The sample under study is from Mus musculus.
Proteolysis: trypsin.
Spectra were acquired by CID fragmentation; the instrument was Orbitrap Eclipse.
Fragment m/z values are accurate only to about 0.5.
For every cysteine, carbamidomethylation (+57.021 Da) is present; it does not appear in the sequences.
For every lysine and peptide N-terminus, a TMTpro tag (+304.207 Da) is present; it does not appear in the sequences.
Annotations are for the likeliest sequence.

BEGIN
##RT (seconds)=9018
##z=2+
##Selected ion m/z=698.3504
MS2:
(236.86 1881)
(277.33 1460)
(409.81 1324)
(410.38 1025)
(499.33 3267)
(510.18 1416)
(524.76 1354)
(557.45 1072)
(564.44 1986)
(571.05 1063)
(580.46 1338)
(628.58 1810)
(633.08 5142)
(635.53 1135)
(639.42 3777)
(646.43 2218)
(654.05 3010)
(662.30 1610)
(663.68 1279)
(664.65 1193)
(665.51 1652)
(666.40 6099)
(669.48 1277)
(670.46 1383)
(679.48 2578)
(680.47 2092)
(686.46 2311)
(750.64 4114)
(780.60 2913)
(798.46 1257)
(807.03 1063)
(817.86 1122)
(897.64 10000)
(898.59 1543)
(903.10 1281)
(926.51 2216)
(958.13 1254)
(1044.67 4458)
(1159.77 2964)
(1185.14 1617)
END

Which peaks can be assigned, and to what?
y(4) = 499.33 | y(5) +F = 646.43 | b(3) +NLF = 679.48 | b(4) +A = 750.64 | b(5) +F = 897.64 | b(6) +F = 1044.67 | b(7) +D = 1159.77 | b(5) M+1 = 898.59

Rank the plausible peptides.
NLFAFFDM(ox)A
Probability: 99%

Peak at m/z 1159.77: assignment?
What appears at m/z 1159.77 is b(7), namely the first 7 residues (NLFAFFD), charge 1+.

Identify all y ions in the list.
y4 and y5.